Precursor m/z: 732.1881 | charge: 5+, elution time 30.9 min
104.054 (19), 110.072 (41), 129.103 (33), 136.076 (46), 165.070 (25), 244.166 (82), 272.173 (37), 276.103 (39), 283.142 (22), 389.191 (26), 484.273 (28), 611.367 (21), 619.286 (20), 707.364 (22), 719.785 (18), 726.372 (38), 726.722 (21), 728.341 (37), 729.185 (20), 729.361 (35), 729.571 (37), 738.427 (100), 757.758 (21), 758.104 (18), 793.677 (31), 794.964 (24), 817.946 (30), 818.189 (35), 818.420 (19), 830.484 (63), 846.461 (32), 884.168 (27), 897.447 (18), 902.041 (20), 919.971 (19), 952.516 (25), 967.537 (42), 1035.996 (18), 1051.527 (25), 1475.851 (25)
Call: M(+15.99)QLVNEAPSDREPHYATIIPANLIHPLNVYPK (90%)
Mods: oxidation on M1
Molecular formula: C165H258N44O48S
Calculated mass: 3655.8821 Da
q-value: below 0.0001
Protein: Cytochrome-c oxidase (DEACI_0711, A0A8S0WEF1)
Precursor neutral mass: 3655.904 Da
Order taken from the database: M1-Q2, V4-A7, P8-E12, P13-A16, T17-I18, P20-I24, P26-Y30, P31-K32
Ions assigned: 244.166 (y2), 830.484 (y7), 967.537 (y8), 484.273 (y8++), 1475.851 (y13), 738.427 (y13++), 794.964 (y14++), 902.041 (y16++), 757.758 (y20+++), 952.516 (y25+++), 276.103 (b2), 389.191 (b3), 897.447 (b24+++), 129.103 (y1-H2O), 283.142 (internal PAN), 104.054 (immonium M), 110.072 (immonium H), 136.076 (immonium Y)

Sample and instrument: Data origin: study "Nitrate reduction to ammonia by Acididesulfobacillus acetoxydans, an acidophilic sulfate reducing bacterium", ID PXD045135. The sample material stems from Acididesulfobacillus acetoxydans. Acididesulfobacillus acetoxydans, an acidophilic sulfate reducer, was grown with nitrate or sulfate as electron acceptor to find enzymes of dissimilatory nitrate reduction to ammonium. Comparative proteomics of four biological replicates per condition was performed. Conditions of this sample: strain: DSM 29876; material: cells; medium: anoxic basal medium with glycerol and yeast extract; time: mid-exponential phase; treatment: nitrate as electron acceptor (20 mM nitrate). Cleavage enzyme: trypsin. Spectra from Orbitrap Exploris 480, fragmentation method HCD.